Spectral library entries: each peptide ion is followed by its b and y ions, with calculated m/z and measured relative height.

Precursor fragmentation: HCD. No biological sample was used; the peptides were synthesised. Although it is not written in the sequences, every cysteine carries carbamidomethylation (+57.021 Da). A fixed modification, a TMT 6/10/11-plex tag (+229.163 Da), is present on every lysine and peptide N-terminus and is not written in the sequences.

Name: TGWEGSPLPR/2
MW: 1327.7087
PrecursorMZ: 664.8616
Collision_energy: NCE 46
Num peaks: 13
175.119 100 y1
272.172 84 y2
331.218 27 b1
388.239 49 b2
482.309 29 y4
569.341 8 y5
574.319 55 b3
626.362 41 y6
703.361 47 b4
755.405 8 y7
760.383 65 b5
847.415 45 b6
998.505 10 y9

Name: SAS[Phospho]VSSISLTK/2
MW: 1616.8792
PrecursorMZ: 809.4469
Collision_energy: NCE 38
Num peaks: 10
317.202 66 b1
376.276 100 y1
388.239 60 b2
477.323 80 y2
590.407 31 y3
677.440 82 y4
790.524 24 y5
877.556 33 y6
964.588 40 y7
1063.656 23 y8

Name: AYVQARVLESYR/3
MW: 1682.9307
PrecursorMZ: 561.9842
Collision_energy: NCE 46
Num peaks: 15
175.119 100 y1
301.207 63 b1
338.182 8 y2
425.214 36 y3
459.772 22 b6²⁺
464.271 99 b2
509.306 10 b7²⁺
554.257 16 y4
563.339 69 b3
565.848 5 b8²⁺
630.369 17 b9²⁺
667.341 28 y5
691.398 25 b4
762.435 14 b5
766.409 28 y6

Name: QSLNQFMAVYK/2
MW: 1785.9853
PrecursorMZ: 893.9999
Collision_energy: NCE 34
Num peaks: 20
358.229 75 b1
376.276 72 y1
445.261 47 b2
539.339 100 y2
558.345 36 b3
638.407 40 y3
672.388 35 b4
709.445 43 y4
800.446 49 b5
840.485 40 y5
947.515 37 b6
987.553 31 y6
1078.555 27 b7
1115.612 14 y7
1149.592 33 b8
1229.655 17 y8
1248.661 28 b9
1342.739 7 y9
1411.724 9 b10
1429.771 19 y10

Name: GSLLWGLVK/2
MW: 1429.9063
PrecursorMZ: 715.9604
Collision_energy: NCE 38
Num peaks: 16
287.192 11 b1
374.224 34 b2
376.276 100 y1
475.344 32 y2
487.308 70 b3
588.428 18 y3
600.392 92 b4
645.450 75 y4
786.471 26 b5
831.529 59 y5
843.493 37 b6
944.613 17 y6
956.577 33 b7
1055.645 17 b8
1057.697 7 y7
1144.729 5 y8

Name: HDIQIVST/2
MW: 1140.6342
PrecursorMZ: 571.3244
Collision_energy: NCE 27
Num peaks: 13
120.066 2 y1
207.098 11 y2
306.166 2 y3
362.203 100 b4²⁺
418.745 78 b5²⁺
419.250 16 y4
468.279 14 b6²⁺
482.256 4 b2
511.795 8 b7²⁺
595.340 13 b3
723.399 52 b4
836.483 44 b5
935.551 24 b6

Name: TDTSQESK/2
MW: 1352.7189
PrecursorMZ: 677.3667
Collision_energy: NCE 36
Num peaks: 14
331.218 24 b1
376.276 27 y1
446.245 100 b2
463.308 47 y2
547.292 16 b3
592.350 20 y3
634.325 16 b4
720.409 7 y4
762.383 17 b5
807.441 30 y5
891.426 39 b6
908.489 75 y6
978.458 10 b7
1023.516 31 y7